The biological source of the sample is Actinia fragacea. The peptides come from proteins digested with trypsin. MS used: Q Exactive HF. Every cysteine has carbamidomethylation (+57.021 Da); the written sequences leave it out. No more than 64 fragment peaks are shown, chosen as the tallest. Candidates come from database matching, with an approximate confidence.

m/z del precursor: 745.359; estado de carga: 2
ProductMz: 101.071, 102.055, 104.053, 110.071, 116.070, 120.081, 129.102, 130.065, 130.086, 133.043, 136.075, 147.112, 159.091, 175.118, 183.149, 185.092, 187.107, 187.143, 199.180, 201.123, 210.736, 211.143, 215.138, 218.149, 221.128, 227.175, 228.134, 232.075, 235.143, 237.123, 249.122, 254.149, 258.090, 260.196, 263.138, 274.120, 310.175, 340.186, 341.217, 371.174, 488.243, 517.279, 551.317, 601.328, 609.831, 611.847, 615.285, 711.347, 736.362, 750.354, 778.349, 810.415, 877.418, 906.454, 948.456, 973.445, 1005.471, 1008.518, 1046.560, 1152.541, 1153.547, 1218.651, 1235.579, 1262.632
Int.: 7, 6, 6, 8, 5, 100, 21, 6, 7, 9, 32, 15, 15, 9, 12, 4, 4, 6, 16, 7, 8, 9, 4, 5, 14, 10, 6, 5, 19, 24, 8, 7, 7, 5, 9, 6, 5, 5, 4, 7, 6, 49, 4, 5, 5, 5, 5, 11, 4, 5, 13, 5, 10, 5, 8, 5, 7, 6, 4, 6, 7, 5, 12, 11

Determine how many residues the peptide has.
Residue count: 13.

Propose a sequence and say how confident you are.
1) VYNTYHVAGFTFA (prob. 98%)

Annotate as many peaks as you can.
110.071 is immonium H | 120.081 is immonium F | 136.075 is immonium Y | 228.134 is internal-VAG | 235.143 is a2 | 237.123 is y2 | 263.138 is b2 | 750.354 is a6 | 778.349 is b6 | 877.418 is b7 | 948.456 is b8 | 1005.471 is b9 | 1152.541 is b10 | 1153.547 is b10 13C | 1235.579 is b11-H2O

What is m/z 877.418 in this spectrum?
What appears at m/z 877.418 is b7, namely the first 7 residues (VYNTYHV), charge 1+.

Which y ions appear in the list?
y2.